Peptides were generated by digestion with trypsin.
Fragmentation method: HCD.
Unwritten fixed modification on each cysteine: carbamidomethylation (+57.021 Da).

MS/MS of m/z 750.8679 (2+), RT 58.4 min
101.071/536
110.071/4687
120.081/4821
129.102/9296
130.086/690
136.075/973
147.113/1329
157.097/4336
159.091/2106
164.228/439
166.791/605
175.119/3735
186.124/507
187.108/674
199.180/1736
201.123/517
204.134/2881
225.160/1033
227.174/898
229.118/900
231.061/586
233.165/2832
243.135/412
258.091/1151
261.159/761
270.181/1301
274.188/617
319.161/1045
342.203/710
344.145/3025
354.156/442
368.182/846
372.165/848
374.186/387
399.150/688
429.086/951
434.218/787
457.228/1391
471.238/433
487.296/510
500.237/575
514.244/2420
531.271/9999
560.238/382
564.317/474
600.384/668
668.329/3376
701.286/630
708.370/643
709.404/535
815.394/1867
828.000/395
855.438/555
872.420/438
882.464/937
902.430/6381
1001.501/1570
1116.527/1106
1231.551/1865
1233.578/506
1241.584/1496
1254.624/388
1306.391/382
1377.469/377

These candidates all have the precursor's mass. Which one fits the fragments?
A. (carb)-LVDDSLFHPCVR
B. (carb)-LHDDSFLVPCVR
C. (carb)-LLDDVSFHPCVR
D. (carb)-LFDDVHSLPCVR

Option: C; peptide: (carb)-LLDDVSFHPCVR.

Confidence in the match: 99%
Explained peaks:
m/z 531.271: y4
m/z 129.102: a1
m/z 902.430: y7
m/z 120.081: Imm-F
m/z 110.071: Imm-H
m/z 157.097: b1
m/z 175.119: y1
m/z 668.329: y5
m/z 344.145: internal-LDD
m/z 514.244: y4-NH3
m/z 815.394: y6
m/z 1231.551: y10
m/z 1001.501: y8
m/z 270.181: b2
m/z 258.091: internal-PC
m/z 1116.527: y9
m/z 229.118: internal-LD
m/z 372.165: internal-SFH
m/z 434.218: y3
m/z 187.108: internal-VS
m/z 274.188: y2
m/z 231.061: internal-DD
m/z 500.237: b4
m/z 201.123: internal-LD-CO
m/z 354.156: internal-SFH-H2O
m/z 471.238: internal-VSFH